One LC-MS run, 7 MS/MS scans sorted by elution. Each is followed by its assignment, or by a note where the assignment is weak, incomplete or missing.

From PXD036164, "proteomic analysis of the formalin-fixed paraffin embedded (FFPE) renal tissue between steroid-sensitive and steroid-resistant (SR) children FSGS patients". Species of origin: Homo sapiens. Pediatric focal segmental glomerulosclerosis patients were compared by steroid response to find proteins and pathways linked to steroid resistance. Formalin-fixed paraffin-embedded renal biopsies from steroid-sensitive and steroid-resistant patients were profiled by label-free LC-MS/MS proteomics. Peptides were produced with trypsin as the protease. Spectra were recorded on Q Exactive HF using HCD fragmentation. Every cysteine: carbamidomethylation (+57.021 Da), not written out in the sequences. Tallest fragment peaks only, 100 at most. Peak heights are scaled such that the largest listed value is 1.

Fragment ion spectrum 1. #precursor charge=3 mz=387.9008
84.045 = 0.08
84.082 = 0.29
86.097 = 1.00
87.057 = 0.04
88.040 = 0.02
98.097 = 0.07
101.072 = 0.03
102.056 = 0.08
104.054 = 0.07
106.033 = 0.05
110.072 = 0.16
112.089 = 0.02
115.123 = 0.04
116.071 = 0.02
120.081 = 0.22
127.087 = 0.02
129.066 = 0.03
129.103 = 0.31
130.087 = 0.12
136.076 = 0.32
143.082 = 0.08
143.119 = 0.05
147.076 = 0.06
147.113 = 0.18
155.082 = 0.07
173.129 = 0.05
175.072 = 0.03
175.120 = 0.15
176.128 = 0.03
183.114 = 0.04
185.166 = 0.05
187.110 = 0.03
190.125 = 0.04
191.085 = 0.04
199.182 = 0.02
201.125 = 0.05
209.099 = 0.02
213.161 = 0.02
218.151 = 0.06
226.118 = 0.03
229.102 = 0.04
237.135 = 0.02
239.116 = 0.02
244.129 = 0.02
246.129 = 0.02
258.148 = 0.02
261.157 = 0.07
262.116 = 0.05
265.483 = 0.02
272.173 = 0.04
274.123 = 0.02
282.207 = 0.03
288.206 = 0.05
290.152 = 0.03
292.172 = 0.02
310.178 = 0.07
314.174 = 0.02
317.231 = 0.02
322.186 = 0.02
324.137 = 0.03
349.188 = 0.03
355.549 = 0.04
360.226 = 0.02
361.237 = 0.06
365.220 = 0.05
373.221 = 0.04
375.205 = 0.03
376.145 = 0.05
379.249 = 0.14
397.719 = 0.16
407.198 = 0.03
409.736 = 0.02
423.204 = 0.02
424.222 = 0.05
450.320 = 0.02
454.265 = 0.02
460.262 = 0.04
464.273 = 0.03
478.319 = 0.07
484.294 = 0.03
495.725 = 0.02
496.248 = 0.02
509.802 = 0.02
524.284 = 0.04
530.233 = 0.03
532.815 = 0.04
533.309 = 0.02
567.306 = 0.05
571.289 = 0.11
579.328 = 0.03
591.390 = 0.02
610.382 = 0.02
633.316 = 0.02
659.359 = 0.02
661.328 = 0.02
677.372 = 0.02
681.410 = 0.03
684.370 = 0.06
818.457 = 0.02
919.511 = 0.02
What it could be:
  K[Methyl]VHVIFNYK, probability 90%
Modified residues: methylation on K1
Explained intensity: 56%
Source protein: Calreticulin (CALR, P27797)
Order not shown by the fragments: K1-H3
Assignments: 84.082 -> imm. K-NH3, 86.097 -> imm. L/I, 87.057 -> imm. N, 110.072 -> imm. H, 115.123 -> a1, 120.081 -> imm. F, 129.103 -> y1-H2O, 130.087 -> y1-NH3, 136.076 -> imm. Y, 147.076 -> y2-NH3²⁺, 147.113 -> y1, 185.166 -> internal VI-CO, 190.125 -> b3²⁺, 213.161 -> internal VI, 237.135 -> internal VH, 310.178 -> y2, 361.237 -> b3-H2O, 375.205 -> internal IFN, 379.249 -> b3, 407.198 -> y3-NH3, 424.222 -> y3, 450.320 -> a4, 478.319 -> b4, 571.289 -> y4, 591.390 -> b5, 684.370 -> y5

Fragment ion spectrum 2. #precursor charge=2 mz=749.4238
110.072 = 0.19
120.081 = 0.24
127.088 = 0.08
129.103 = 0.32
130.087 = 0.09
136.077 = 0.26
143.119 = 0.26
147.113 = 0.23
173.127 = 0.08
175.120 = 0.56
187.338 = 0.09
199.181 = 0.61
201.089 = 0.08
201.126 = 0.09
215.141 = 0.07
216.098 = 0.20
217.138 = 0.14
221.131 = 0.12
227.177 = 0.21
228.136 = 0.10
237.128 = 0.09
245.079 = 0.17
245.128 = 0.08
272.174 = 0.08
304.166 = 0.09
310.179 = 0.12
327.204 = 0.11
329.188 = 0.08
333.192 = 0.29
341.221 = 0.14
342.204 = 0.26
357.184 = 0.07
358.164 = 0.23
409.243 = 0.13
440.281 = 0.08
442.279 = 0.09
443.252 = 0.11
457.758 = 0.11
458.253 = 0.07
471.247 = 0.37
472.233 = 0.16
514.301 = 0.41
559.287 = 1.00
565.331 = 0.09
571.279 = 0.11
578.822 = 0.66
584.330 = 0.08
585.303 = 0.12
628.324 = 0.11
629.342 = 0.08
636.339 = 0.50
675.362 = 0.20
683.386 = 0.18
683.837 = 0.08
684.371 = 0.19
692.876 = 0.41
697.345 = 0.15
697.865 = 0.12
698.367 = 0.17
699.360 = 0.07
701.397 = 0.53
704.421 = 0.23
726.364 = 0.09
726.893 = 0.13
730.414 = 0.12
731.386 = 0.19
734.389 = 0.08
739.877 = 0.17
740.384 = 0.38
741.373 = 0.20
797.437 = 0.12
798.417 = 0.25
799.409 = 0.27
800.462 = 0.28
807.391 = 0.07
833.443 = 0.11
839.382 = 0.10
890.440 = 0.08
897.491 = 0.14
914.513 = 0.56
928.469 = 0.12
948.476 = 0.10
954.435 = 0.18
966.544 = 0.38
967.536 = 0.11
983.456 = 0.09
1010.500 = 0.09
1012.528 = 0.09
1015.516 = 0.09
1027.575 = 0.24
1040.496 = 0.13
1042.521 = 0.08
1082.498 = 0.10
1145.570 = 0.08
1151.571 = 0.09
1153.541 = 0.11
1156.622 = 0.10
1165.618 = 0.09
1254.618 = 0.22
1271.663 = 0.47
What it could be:
  IIDELNVK[Methyl]PEGTR, probability 90%
Modified residues: methylation on K8
Explained intensity: 48%
Source protein: Collagen alpha-3(VI) chain (COL6A3, P12111)
Order not shown by the fragments: P9-E10, G11-T12
Assignments: 175.120 -> y1, 199.181 -> a2, 227.177 -> b2, 228.136 -> internal LN, 245.079 -> internal DE, 327.204 -> internal LNV, 333.192 -> y3, 342.204 -> b3, 358.164 -> internal IDE, 443.252 -> a4, 457.758 -> y8²⁺, 471.247 -> b4, 514.301 -> y9²⁺, 559.287 -> y5, 578.822 -> y10²⁺, 584.330 -> b5, 636.339 -> y11²⁺, 683.386 -> y6-H2O, 684.371 -> y6-NH3, 692.876 -> y12²⁺, 698.367 -> b6, 701.397 -> y6, 797.437 -> b7, 800.462 -> y7, 897.491 -> y8-NH3, 914.513 -> y8, 1156.622 -> y10, 1271.663 -> y11

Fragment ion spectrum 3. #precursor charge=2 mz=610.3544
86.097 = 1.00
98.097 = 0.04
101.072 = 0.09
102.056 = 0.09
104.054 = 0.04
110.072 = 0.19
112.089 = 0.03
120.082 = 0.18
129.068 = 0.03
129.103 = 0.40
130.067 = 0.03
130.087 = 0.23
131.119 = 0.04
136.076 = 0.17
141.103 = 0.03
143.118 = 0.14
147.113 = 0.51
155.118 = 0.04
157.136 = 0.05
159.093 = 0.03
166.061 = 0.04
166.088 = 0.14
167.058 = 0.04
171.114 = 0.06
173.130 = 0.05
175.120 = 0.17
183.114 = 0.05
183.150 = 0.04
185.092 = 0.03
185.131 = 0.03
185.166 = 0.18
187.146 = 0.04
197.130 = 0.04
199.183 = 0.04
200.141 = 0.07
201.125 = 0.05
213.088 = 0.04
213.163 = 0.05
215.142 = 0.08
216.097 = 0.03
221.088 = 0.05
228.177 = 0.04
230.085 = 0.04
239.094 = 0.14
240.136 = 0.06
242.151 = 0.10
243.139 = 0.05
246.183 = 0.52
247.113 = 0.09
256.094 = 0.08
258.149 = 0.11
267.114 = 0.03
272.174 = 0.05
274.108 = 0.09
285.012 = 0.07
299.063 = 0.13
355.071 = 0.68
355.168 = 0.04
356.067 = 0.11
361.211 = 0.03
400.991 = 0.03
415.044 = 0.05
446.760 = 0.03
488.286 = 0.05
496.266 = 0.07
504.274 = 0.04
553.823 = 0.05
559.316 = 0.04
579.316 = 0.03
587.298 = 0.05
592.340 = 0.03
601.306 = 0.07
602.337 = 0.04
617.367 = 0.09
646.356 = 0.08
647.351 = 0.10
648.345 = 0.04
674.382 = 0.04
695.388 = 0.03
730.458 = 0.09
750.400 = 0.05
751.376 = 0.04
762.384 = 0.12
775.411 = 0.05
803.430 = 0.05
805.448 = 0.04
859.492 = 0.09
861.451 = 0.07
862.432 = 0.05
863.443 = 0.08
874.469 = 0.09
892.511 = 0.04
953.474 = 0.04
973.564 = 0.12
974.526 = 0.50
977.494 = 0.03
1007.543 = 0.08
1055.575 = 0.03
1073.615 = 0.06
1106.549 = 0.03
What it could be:
  LVDK[Methyl]FLEDVK, probability 90%
Modified residues: methylation on K4
Explained intensity: 43%
Source protein: Alpha-1-antitrypsin (SERPINA1, P01009)
Order not shown by the fragments: L1-V2
Assignments: 86.097 -> imm. L/I, 102.056 -> imm. E, 120.082 -> imm. F, 129.103 -> y1-H2O, 130.087 -> y1-NH3, 147.113 -> y1, 185.166 -> a2, 213.163 -> b2, 246.183 -> y2, 361.211 -> y3, 446.760 -> y7²⁺, 504.274 -> y8²⁺, 617.367 -> b5, 730.458 -> b6, 750.400 -> y6, 859.492 -> b7, 892.511 -> y7, 974.526 -> b8, 1007.543 -> y8, 1055.575 -> b9-H2O

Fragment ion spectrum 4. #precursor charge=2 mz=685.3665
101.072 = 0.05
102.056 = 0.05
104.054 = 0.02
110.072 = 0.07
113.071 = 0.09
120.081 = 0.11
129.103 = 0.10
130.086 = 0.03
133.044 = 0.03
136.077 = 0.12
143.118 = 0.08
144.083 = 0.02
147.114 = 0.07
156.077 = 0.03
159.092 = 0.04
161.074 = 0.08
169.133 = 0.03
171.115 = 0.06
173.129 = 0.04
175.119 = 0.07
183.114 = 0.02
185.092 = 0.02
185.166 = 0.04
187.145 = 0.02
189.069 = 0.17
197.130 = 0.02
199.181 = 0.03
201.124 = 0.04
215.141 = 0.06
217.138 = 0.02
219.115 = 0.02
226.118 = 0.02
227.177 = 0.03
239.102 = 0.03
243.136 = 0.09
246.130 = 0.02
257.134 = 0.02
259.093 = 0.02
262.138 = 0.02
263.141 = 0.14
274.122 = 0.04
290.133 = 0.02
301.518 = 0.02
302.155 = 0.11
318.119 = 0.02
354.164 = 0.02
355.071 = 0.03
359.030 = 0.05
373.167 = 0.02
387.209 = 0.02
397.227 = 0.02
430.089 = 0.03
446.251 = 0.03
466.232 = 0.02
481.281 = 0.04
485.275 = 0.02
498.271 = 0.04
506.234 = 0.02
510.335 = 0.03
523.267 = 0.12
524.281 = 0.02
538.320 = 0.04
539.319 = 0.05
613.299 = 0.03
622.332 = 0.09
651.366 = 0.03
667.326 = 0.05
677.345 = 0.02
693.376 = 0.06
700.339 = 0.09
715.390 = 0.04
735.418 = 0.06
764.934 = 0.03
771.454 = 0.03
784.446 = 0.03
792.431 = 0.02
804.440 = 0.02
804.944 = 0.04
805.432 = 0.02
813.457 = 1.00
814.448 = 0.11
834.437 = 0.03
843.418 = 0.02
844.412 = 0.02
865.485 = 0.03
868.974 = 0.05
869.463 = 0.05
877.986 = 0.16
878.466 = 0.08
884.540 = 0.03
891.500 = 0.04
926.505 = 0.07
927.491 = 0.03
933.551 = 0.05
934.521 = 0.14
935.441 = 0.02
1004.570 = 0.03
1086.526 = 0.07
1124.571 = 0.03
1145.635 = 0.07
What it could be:
  GLLCLLSDHVDK, probability 85%
Modified residues: only the fixed ones
Explained intensity: 13%
Source protein: Glyoxylate reductase/hydroxypyruvate reductase (GRHPR, Q9UBQ7)
Cleavage: one end was not made by the enzyme
Order not shown by the fragments: G1-L2, H9-V10
Assignments: 110.072 -> imm. H, 129.103 -> y1-H2O, 130.086 -> y1-NH3, 133.044 -> imm. C(cam), 143.118 -> a2, 147.114 -> y1, 171.115 -> b2, 262.138 -> y2, 498.271 -> y4, 613.299 -> y5, 700.339 -> y6, 926.505 -> y8, 1086.526 -> y9

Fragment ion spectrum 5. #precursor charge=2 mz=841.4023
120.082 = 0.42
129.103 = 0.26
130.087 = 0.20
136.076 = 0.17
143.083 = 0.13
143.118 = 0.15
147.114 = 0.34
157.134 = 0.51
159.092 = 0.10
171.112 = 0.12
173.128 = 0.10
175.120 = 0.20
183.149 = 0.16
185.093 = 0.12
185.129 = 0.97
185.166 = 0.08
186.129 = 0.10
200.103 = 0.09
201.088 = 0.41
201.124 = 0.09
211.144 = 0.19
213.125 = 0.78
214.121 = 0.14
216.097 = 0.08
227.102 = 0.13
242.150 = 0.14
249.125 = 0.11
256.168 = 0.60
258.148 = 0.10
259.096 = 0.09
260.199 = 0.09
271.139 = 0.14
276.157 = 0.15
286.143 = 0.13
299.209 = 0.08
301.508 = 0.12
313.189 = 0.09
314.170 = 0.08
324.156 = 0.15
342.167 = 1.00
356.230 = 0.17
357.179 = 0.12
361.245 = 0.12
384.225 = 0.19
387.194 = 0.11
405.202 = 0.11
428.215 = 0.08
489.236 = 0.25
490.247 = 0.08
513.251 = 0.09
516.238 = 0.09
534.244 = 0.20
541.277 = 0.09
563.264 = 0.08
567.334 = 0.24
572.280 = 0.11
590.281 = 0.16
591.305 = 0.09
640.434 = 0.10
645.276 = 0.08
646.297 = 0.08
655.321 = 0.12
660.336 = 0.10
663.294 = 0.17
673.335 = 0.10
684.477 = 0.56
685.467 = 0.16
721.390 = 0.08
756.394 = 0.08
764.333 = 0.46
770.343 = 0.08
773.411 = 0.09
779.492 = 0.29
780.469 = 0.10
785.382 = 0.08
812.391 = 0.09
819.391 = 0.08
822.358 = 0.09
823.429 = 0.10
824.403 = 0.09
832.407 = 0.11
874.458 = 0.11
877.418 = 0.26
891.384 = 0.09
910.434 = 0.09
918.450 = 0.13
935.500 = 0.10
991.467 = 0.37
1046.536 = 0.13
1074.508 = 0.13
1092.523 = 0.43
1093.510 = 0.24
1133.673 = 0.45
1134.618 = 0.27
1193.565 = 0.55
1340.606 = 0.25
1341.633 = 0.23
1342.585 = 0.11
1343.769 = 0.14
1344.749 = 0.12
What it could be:
  [Formyl]-IAEFTTNLTEEEEK, probability 80%
Assignments: 120.082 -> imm. F, 129.103 -> y1-H2O, 130.087 -> y1-NH3, 147.114 -> y1, 185.129 -> a2, 201.088 -> internal AE, 213.125 -> b2, 216.097 -> internal TN, 249.125 -> internal FT, 258.148 -> y2-H2O, 276.157 -> y2, 314.170 -> a3, 324.156 -> b3-H2O, 342.167 -> b3, 387.194 -> y3-H2O, 405.202 -> y3, 489.236 -> b4, 516.238 -> y4-H2O, 534.244 -> y4, 572.280 -> b5-H2O, 590.281 -> b5, 645.276 -> y5-H2O, 663.294 -> y5, 673.335 -> b6-H2O, 764.333 -> y6, 832.407 -> p-H2O²⁺, 877.418 -> y7, 918.450 -> b8, 991.467 -> y8, 1074.508 -> y9-H2O, 1092.523 -> y9, 1193.565 -> y10, 1340.606 -> y11

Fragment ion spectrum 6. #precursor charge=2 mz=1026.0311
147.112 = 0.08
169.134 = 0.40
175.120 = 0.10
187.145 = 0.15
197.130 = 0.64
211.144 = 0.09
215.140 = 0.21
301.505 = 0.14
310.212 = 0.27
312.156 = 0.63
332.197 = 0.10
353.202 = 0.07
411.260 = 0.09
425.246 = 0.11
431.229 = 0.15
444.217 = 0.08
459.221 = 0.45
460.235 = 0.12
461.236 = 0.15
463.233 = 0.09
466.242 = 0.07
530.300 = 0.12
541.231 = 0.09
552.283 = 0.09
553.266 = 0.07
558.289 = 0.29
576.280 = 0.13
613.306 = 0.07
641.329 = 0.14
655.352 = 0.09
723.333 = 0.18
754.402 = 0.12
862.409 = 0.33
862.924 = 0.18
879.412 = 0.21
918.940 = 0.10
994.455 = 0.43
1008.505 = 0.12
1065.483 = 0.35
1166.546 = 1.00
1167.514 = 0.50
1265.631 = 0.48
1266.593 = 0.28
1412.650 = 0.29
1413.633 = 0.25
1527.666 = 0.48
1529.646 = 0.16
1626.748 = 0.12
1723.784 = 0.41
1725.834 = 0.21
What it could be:
  ITLPVDFVTADK[Formyl]FDENAK, probability 90%
Modified residues: formylation on K12
Explained intensity: 62%
Source protein: Phosphoglycerate kinase 1 (PGK1, P00558)
Order not shown by the fragments: I1-T2, F7-V8, F13-D14, N16-A17
Assignments: 147.112 -> y1, 187.145 -> a2, 197.130 -> b2-H2O, 211.144 -> internal LP, 215.140 -> b2, 310.212 -> b3-H2O, 312.156 -> internal PVD, 332.197 -> y3, 411.260 -> internal TLPV, 444.217 -> y4-NH3, 459.221 -> internal PVDF, 461.236 -> y4, 558.289 -> internal PVDFV, 723.333 -> y6, 862.409 -> y15²⁺, 879.412 -> y7, 918.940 -> y16²⁺, 994.455 -> y8, 1065.483 -> y9, 1166.546 -> y10, 1412.650 -> y12, 1527.666 -> y13, 1626.748 -> y14, 1723.784 -> y15

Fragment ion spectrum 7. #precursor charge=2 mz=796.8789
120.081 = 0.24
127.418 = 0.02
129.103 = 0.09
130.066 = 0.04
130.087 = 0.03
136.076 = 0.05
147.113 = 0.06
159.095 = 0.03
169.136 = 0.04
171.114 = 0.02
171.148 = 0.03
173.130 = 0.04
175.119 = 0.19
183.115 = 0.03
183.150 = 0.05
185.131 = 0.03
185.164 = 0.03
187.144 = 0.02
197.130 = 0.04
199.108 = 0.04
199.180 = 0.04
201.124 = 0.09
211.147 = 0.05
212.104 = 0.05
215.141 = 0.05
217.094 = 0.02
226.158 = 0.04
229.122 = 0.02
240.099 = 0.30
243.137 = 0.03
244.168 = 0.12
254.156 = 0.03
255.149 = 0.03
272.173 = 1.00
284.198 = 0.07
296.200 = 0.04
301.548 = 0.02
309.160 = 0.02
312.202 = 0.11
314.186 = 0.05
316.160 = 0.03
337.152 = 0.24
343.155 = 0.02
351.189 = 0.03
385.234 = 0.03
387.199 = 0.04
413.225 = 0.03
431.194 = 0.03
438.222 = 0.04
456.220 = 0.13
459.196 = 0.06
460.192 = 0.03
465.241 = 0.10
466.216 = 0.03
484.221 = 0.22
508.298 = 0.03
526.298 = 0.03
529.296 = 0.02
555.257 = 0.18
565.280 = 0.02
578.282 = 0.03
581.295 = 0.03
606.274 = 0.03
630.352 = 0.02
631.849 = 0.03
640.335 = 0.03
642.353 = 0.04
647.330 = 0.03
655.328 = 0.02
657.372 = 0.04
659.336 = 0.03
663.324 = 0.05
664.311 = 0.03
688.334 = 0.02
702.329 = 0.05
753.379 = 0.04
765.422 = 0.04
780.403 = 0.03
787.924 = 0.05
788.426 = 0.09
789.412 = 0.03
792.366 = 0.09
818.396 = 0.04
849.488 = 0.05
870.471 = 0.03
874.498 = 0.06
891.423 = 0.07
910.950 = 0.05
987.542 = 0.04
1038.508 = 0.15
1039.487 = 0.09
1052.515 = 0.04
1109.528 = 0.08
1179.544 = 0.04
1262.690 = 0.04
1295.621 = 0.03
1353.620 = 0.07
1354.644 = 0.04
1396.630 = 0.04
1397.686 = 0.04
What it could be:
  [Formyl]-GGPPFAFVEFEDPR, probability 90%
Modified residues: formylation on the N-terminus
Explained intensity: 46%
Source protein: Serine/arginine-rich splicing factor 1 (SRSF1, Q07955)
Order not shown by the fragments: G1-P3, E9-E11
Assignments: 120.081 -> imm. F, 175.119 -> y1, 212.104 -> a3, 240.099 -> b3, 255.149 -> y2-NH3, 272.173 -> y2, 309.160 -> a4, 337.152 -> b4, 387.199 -> y3, 466.216 -> b5-H2O, 484.221 -> b5, 555.257 -> b6, 702.329 -> b7, 792.366 -> y6, 891.423 -> y7, 1038.508 -> y8, 1109.528 -> y9